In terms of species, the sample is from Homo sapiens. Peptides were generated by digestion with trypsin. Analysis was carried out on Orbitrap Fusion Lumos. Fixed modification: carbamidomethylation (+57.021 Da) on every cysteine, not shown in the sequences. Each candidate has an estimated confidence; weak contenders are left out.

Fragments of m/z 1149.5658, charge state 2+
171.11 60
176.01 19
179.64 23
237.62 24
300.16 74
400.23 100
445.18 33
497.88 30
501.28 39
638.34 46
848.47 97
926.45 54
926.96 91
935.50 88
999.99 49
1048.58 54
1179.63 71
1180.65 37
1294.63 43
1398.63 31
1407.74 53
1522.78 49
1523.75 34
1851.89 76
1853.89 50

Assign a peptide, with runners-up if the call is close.
GLEFPMTDLDMLSPIHTPQR
Confidence in the match: high, 99%

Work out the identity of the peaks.
y3 = 400.23 | y4 = 501.28 | y5 = 638.34 | y7 = 848.47 | y8 = 935.50 | y9 = 1048.58 | y10 = 1179.63 | y12 = 1407.74 | y13 = 1522.78 | y16 = 1851.89 | y16^2+ = 926.45 | y17^2+ = 999.99 | b2 = 171.11 | b3 = 300.16 | int PMTD = 445.18 | y16^2+ isotope = 926.96

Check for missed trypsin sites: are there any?
None were missed.

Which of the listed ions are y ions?
y3, y4, y5, y7, y8, y9, y10, y12, y13, y16 and y17.

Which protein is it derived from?
Target of Myb1 membrane trafficking protein (TOM1, O60784), residues 148 to 167.

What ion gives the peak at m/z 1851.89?
The ion y16 accounts for m/z 1851.89: the last 16 residues (PMTDLDMLSPIHTPQR), charge 1+.